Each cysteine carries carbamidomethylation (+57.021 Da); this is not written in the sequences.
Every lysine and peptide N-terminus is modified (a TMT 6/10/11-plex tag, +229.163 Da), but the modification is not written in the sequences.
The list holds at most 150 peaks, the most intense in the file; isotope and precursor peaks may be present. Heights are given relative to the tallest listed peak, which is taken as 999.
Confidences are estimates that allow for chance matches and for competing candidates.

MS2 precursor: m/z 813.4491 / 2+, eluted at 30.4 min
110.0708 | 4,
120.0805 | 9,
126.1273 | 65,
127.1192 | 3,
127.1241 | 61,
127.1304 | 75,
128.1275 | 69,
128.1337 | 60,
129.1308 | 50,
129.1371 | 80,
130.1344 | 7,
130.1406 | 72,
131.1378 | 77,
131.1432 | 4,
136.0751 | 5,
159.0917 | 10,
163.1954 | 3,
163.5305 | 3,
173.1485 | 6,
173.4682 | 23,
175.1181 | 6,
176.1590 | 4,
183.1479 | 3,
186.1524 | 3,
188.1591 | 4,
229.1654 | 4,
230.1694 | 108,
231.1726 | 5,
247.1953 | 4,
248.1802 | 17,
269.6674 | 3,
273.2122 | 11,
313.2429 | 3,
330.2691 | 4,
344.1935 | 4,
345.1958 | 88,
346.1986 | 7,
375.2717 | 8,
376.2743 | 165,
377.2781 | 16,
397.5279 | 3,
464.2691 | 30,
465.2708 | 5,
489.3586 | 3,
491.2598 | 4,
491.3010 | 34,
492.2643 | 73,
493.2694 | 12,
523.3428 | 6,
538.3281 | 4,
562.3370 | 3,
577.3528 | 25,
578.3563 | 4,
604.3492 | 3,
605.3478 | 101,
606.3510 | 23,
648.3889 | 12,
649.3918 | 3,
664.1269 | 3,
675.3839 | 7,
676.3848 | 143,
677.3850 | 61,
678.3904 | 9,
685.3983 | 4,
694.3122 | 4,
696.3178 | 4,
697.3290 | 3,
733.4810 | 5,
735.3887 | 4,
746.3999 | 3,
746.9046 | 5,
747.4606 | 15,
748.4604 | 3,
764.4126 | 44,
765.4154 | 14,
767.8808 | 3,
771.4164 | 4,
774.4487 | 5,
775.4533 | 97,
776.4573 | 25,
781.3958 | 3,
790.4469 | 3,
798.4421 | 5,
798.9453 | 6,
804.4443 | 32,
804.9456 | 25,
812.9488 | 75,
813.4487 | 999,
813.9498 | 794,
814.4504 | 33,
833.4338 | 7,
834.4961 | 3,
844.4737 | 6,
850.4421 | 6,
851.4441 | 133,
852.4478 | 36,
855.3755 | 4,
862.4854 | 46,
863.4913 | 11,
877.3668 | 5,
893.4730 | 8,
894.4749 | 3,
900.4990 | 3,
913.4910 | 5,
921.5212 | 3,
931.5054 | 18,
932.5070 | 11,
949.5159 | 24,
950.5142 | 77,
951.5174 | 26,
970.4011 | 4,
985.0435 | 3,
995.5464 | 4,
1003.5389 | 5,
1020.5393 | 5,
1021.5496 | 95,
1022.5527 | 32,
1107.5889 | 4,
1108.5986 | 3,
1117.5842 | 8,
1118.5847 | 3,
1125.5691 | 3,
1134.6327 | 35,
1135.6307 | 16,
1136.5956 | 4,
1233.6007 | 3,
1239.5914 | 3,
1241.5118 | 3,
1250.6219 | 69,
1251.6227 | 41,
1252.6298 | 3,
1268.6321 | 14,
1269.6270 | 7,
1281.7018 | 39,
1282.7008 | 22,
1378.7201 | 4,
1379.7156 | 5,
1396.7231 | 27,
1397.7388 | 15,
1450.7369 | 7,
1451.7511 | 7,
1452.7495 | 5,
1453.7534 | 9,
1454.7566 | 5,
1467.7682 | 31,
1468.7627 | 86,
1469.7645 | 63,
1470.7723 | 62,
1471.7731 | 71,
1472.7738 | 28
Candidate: DFLAVSSWDK 99%
Chemical formula: C70[13C]8H118N14[15N]2O21 | Precursor error: -1.8 ppm | Explained intensity: 84% | Cleavages seen: 9 of 9 | Source protein: mRNA export factor GLE2 (GLE2, G0SEA3) | Taxon: Chaetomium thermophilum | Precursor neutral mass: 1624.884 Da
Annotation: [(120.0805, "imm. F"), (126.1273, "reporter"), (127.1192, "reporter"), (127.1241, "reporter"), (127.1304, "reporter"), (128.1275, "reporter"), (128.1337, "reporter"), (129.1308, "reporter"), (129.1371, "reporter"), (130.1344, "reporter"), (130.1406, "reporter"), (131.1378, "reporter"), (131.1432, "reporter"), (159.0917, "imm. W"), (230.1694, "intact tag"), (231.1726, "intact tag isotope"), (345.1958, "b_1"), (346.1986, "b_1 isotope"), (376.2743, "y_1"), (377.2781, "y_1 isotope"), (464.2691, "a_2"), (465.2708, "a_2 isotope"), (491.3010, "y_2"), (492.2643, "b_2"), (493.2694, "b_2 isotope"), (577.3528, "a_3"), (578.3563, "a_3 isotope"), (605.3478, "b_3"), (606.3510, "b_3 isotope"), (648.3889, "a_4"), (649.3918, "a_4 isotope"), (676.3848, "b_4"), (677.3850, "b_4 isotope"), (678.3904, "b_4 2nd isotope"), (746.3999, "y_4-H2O"), (747.4606, "a_5"), (748.4604, "a_5 isotope"), (764.4126, "y_4"), (765.4154, "y_4 isotope"), (775.4533, "b_5"), (776.4573, "b_5 isotope"), (804.4443, "precursor-H2O++"), (804.9456, "precursor-H2O++ isotope"), (813.4487, "precursor++"), (813.9498, "precursor++ isotope"), (814.4504, "precursor++ 2nd isotope"), (833.4338, "y_5-H2O"), (834.4961, "a_6"), (844.4737, "b_6-H2O"), (851.4441, "y_5"), (852.4478, "y_5 isotope"), (862.4854, "b_6"), (863.4913, "b_6 isotope"), (921.5212, "a_7"), (931.5054, "b_7-H2O"), (932.5070, "b_7-H2O isotope"), (949.5159, "b_7"), (950.5142, "y_6"), (951.5174, "y_6 isotope"), (1003.5389, "y_7-H2O"), (1021.5496, "y_7"), (1022.5527, "y_7 isotope"), (1117.5842, "b_8-H2O"), (1118.5847, "b_8-H2O isotope"), (1134.6327, "y_8"), (1135.6307, "y_8 isotope"), (1250.6219, "b_9"), (1251.6227, "b_9 isotope"), (1252.6298, "b_9 2nd isotope"), (1281.7018, "y_9"), (1282.7008, "y_9 isotope")]

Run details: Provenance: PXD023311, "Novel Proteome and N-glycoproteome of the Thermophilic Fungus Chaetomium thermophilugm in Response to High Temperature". In terms of species, the sample is from Thermochaetoides thermophila. Digest: trypsin. The measurements used Q Exactive Plus as the mass spectrometer and HCD for fragmentation.